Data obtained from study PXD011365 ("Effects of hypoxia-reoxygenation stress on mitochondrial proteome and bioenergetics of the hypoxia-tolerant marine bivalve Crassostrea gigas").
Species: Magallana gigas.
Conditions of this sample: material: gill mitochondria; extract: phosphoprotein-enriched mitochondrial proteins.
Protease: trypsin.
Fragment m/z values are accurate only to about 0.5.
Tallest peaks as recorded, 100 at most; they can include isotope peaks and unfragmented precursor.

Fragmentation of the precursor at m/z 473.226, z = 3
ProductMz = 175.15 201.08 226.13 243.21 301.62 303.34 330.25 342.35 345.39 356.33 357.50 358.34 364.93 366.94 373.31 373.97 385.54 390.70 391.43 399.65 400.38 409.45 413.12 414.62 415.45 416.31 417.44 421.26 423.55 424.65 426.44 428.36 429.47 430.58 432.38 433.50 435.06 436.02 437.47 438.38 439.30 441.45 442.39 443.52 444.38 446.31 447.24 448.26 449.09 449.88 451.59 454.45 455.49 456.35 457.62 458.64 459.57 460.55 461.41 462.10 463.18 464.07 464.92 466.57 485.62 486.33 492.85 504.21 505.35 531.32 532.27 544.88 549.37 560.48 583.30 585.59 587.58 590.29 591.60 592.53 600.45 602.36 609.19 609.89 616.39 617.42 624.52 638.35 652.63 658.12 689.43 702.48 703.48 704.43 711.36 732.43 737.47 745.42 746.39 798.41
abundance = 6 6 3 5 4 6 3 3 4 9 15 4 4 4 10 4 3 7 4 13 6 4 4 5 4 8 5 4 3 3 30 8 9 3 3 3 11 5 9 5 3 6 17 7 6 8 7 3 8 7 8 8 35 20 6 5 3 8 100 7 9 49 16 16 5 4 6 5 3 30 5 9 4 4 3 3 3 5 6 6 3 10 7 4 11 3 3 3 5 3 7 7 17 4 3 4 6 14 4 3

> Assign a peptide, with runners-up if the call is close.
EAEDRQSADLQR, probability 99%

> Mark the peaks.
531.32 [y4]; 602.36 [y5]; 356.33 [b6-H2O^2]; 544.88 [y9^2]; 416.31 [y3]; 689.43 [y6]; 175.15 [y1]; 201.08 [b2]; 532.27 [y4 M+1]; 330.25 [b3]